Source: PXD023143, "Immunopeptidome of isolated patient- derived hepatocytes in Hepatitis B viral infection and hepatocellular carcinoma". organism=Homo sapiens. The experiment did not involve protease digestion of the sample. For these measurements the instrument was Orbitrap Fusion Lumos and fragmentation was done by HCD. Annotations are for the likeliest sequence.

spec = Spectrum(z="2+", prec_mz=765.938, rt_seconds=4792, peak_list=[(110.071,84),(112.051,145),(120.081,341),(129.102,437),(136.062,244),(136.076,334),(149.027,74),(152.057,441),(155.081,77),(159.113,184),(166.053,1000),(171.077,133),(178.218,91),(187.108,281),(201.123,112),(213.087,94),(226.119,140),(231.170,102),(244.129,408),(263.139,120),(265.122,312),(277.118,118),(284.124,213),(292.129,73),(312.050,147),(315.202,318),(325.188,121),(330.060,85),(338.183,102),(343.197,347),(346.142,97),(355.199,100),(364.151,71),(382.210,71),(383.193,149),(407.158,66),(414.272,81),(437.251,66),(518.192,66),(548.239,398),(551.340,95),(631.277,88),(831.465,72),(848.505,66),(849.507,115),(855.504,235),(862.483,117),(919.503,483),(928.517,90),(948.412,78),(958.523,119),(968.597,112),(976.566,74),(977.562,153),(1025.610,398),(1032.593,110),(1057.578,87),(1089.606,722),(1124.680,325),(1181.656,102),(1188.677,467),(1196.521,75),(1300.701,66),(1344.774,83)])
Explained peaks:
- 1089.61: y11
- 919.50: y9
- 1188.68: y12
- 244.13: b3
- 1025.61: y11-CH4SO
- 343.20: b4
- 1124.68: y12-CH4SO
- 315.20: a4
- 187.11: b2
- 855.50: y9-CH4SO
- 159.11: a2
- 226.12: b3-H2O
- 325.19: b4-H2O
- 862.48: y8
- 1032.59: y10
- 231.17: y2
- 1344.77: y14
- 1300.70: b14
Top hit: SVGVVGLGTM(ox)GRGIVI
Certainty: 0.99
Runners-up: none
Mods: oxidation on M10 | Molecular formula: C66H119N19O20S | Monoisotopic mass: 1529.8599 Da | Matched intensity: 40% | Cleavages seen: 8 of 15 | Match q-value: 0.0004 | Neutral mass: 1529.861 Da